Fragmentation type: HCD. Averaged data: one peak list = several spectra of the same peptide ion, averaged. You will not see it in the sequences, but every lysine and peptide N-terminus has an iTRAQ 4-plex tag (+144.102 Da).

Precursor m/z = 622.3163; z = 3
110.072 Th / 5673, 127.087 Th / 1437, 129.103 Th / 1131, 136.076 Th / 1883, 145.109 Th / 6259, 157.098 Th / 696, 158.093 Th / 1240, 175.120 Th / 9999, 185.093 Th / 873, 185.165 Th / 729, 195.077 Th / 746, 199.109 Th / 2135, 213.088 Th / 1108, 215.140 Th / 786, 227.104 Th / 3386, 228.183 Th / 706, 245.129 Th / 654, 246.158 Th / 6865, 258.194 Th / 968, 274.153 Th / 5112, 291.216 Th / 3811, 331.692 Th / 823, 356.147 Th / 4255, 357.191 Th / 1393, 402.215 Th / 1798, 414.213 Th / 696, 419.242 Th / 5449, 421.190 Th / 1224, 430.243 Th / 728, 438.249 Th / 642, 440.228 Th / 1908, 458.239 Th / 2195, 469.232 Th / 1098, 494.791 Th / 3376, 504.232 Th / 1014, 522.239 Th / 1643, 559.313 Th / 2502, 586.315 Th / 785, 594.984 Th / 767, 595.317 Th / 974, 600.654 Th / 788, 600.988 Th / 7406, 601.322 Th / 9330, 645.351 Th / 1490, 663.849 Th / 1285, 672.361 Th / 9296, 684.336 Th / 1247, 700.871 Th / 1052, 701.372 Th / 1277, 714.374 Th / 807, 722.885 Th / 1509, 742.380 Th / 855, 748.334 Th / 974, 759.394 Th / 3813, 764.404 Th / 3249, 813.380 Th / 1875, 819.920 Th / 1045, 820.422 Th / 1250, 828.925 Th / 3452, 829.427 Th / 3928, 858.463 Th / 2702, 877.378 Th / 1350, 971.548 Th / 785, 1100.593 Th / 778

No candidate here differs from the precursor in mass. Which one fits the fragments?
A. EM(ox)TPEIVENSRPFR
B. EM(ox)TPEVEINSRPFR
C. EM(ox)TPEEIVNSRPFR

Candidate C, EM(ox)TPEEIVNSRPFR. The matched b and y ions number 10 for A, 10 for B and 13 for C.

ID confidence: 99%
Ions assigned: 175.120 = y1, 601.322 = precursor-CH4SO³⁺ M+1, 672.361 = y11²⁺, 600.988 = precursor-CH4SO³⁺, 246.158 = a1, 145.109 = cleaved tag, 419.242 = y3, 274.153 = b1, 356.147 = int PEE, 759.394 = y6-NH3, 227.104 = int PE, 494.791 = y8²⁺, 858.463 = y7-NH3, 559.313 = y9²⁺, 458.239 = b3-CH4SO, 199.109 = int TP, 813.380 = b6-CH4SO, 402.215 = y3-NH3, 522.239 = b3, 722.885 = y12²⁺, 645.351 = y5-NH3, 357.191 = b2-CH4SO, 877.378 = b6, 663.849 = y11-NH3²⁺, 684.336 = b5-CH4SO, 158.093 = y1-NH3, 421.190 = b2, 469.232 = int PEEI, 504.232 = b3-H2O, 748.334 = b5, 331.692 = y5²⁺, 714.374 = y12-NH3²⁺, 971.548 = y8-NH3, 1100.593 = y9-NH3, 245.129 = int PF, 438.249 = y7²⁺